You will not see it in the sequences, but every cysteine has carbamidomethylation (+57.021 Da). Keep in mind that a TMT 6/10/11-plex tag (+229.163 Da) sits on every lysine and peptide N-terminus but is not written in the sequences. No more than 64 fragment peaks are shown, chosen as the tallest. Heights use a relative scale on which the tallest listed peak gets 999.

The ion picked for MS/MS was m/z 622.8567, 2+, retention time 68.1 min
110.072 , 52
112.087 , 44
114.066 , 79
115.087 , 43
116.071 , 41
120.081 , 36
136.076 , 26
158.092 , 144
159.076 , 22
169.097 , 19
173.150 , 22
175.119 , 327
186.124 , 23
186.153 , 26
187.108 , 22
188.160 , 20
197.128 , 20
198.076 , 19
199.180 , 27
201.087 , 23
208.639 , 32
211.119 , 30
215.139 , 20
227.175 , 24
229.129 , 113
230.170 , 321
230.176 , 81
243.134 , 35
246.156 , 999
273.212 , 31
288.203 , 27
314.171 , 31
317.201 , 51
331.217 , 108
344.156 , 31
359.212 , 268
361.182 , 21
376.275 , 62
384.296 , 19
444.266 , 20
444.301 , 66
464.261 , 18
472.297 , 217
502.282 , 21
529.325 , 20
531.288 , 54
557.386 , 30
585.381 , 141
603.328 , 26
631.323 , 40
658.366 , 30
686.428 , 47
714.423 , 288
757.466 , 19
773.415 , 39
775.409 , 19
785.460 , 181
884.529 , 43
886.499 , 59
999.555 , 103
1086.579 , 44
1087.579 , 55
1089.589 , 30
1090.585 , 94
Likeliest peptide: ELLEAVDAR - confident
Modifications: only the fixed ones
Elemental formula: C51[13C]4H94N13[15N]O18
Monoisotopic mass: 1243.6975 Da
Error: +1.1 ppm
Organism: Homo sapiens
Order not shown by the fragments: none
Annotation:
- 112.09: imm R-NH3
- 158.09: y1-NH3
- 175.12: y1
- 199.18: int LL-CO
- 201.09: int EA
- 215.14: int LE-CO
- 227.18: int LL
- 229.13: y2-NH3
- 230.17: tag ion
- 243.13: int LE
- 246.16: y2
- 314.17: int LEA
- 331.22: a1
- 344.16: y3-NH3
- 359.21: b1
- 361.18: y3
- 444.30: a2
- 472.30: b2
- 531.29: y5
- 557.39: a3
- 585.38: b3
- 686.43: a4
- 714.42: b4
- 757.47: a5
- 773.42: y7
- 785.46: b5
- 884.53: b6
- 886.50: y8
- 999.56: b7

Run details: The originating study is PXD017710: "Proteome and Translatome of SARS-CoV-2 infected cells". The sample comes from Homo sapiens. Recorded for this sample: run type: fraction series; material: cells; fraction: 1. Cleavage enzyme: trypsin. The fragmentation method was HCD, and the measurements were made on Q Exactive HF.